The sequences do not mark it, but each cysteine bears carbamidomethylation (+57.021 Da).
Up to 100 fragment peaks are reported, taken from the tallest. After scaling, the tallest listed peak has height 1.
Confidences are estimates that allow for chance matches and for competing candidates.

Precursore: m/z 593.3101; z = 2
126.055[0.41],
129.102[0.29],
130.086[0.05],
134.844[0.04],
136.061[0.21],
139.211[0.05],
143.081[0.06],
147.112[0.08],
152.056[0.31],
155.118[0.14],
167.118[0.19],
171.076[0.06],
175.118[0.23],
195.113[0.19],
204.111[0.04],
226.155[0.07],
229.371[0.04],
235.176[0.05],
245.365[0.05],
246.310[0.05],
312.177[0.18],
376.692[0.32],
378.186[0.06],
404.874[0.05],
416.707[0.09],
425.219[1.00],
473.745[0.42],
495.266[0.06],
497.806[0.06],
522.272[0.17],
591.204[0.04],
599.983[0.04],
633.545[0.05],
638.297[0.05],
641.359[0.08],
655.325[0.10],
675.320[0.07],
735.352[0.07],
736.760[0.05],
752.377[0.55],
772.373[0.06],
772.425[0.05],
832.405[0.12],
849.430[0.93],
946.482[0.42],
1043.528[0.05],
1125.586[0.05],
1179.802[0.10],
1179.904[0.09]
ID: AAPPPPTQNHR
Conf.: 99%
Calculated mass: 1184.6051 Da | Precursor mass error: +0.5 ppm | Share of listed intensity explained: 65% | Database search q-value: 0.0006 | Source protein: F-BAR and double SH3 domains protein 2 (FCHSD2, O94868) | Observed mass: 1184.606 Da
Matched peaks:
175.118 y1+
312.177 y2+
655.325 y5+
752.377 y6+
376.692 y6++
849.430 y7+
425.219 y7++
946.482 y8+
473.745 y8++
1043.528 y9+
522.272 y9++
143.081 b2+
638.297 y5-NH3+
735.352 y6-NH3+
832.405 y7-NH3+
416.707 y7-NH3++
167.118 int(PP-CO)
195.113 int(PP)
675.320 int(PPTQNH)

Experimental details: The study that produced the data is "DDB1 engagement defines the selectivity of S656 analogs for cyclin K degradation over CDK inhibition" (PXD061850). Origin (species): Homo sapiens. Peptides were generated by digestion with trypsin. For these measurements the instrument was Q Exactive HF and fragmentation was done by HCD.